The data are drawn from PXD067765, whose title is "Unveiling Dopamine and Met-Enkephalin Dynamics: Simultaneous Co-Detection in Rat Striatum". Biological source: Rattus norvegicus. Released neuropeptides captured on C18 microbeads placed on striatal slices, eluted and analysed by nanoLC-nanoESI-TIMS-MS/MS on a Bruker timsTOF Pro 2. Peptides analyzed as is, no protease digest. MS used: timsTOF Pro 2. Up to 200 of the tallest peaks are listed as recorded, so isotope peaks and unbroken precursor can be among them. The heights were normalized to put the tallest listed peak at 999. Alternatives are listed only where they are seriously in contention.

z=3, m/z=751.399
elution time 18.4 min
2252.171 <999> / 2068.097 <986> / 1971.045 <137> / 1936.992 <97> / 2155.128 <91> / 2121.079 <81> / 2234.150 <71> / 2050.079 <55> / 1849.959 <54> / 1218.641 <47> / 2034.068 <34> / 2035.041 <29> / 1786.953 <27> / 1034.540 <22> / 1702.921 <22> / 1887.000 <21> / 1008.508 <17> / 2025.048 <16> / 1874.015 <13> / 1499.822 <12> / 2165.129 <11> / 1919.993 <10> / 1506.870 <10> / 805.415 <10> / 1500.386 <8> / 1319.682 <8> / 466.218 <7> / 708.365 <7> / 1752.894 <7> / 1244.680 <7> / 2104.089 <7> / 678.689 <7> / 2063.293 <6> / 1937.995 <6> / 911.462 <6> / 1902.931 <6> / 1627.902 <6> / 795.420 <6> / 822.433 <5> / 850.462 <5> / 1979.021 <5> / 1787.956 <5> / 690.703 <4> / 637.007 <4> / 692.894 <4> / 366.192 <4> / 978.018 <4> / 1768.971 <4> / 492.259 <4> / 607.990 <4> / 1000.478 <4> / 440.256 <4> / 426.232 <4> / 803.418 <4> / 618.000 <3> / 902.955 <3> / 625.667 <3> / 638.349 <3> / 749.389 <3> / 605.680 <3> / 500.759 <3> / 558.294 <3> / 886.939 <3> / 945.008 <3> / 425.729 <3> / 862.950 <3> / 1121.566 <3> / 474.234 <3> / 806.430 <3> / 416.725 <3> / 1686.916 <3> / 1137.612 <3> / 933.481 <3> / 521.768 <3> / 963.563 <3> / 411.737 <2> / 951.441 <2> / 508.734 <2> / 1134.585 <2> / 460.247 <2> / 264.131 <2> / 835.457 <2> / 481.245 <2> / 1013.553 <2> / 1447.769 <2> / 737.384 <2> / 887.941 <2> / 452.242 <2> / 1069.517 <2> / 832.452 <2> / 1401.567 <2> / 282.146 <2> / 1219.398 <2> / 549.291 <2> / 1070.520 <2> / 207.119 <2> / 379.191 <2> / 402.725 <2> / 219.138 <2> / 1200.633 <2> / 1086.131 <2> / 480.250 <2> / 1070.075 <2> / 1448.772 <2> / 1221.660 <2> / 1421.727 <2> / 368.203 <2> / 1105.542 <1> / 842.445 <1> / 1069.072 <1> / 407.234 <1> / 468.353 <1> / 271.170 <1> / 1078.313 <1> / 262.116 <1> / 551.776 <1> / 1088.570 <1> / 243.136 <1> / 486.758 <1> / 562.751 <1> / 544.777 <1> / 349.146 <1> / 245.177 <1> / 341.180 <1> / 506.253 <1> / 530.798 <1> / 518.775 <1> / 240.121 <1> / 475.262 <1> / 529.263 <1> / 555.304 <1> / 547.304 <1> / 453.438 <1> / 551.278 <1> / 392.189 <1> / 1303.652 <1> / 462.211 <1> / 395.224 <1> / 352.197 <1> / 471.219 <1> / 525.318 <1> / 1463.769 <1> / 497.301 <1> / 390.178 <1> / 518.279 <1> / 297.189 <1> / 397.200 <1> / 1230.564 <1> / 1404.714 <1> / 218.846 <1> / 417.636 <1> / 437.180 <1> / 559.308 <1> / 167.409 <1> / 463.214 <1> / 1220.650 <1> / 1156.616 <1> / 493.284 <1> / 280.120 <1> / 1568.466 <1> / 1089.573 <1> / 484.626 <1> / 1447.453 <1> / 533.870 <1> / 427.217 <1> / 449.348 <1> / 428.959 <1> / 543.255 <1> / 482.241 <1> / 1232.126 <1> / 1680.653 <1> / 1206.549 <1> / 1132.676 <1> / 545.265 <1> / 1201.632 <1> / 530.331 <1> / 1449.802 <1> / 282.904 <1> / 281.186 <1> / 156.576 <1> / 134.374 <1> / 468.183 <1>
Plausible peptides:
1. PSPPSPIEKTPLGERSVNFSL (very strong)
Modifications: none; Chemical formula: C101H162N26O32; Matched intensity: 83%; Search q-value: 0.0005; Species: Rattus norvegicus; Neutral mass: 2251.175 Da
Peak labels:
219.138 y2
243.136 int(IE)
262.116 int(NF)
264.131 b3-H2O
282.146 b3
349.146 int(NFS)
366.192 y3
379.191 b4
395.224 int(PSPI)
397.200 int(PLGE)
402.725 y7-H2O++
427.217 int(SPIE)
466.218 b5
480.250 y4
545.265 b6-H2O
805.415 b8
806.430 b8 M+1
822.433 y7
933.481 b9
1008.508 y9
1034.540 b10
1069.072 y20-H2O++
1121.566 y10
1200.633 y11-H2O
1201.632 y11-H2O M+1
1218.641 y11
1244.680 b12
1319.682 y12
1447.769 y13
1448.772 y13 M+1
1768.971 y16-H2O
1786.953 y16
1787.956 y16 M+1
1874.015 y17
1887.000 b18
1971.045 y18
2034.068 b19
2035.041 b19 M+1
2050.079 y19-H2O
2068.097 y19
2104.089 b20-NH3
2121.079 b20
2155.128 y20
2252.171 parent